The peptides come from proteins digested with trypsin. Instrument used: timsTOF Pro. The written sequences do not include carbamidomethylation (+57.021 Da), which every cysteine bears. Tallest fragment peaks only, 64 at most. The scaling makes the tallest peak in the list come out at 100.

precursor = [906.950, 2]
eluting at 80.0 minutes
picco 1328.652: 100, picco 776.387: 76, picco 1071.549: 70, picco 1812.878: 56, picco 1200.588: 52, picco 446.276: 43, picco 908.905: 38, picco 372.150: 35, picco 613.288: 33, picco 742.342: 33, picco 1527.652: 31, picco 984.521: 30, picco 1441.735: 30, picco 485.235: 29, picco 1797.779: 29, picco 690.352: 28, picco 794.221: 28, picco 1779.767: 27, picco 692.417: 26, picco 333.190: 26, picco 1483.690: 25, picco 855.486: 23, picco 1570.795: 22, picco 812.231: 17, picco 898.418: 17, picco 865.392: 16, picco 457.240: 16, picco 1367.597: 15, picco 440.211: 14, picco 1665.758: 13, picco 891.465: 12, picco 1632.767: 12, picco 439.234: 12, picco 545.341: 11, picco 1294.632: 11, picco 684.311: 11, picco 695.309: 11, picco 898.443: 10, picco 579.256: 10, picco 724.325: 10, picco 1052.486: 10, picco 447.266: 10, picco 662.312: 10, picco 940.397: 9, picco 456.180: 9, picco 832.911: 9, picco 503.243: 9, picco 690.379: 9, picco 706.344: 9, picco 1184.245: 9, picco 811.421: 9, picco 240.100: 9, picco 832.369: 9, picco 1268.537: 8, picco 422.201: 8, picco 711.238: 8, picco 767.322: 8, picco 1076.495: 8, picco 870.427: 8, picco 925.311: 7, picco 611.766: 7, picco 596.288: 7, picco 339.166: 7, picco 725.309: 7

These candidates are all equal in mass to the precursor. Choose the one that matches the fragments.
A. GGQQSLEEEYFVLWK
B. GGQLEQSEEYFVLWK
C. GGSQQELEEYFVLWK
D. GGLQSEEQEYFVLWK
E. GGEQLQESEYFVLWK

Answer: E
The b and y ions that match come to 9 for A, 13 for B, 8 for C, 8 for D and 16 for E.

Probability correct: 0.99
Peak labels:
y10 1328.652
y12-H2O++ 776.387
y8 1071.549
prec 1812.878
y9 1200.588
y3 446.276
b4 372.150
b6 613.288
b7 742.342
y7 984.521
y11 1441.735
b5 485.235
y5 692.417
y2 333.190
y6 855.486
a5 457.240
b12 1367.597
y4 545.341
prec-NH3++ 898.443
b7-H2O 724.325
b9-H2O 940.397
b11 1268.537
b7-NH3 725.309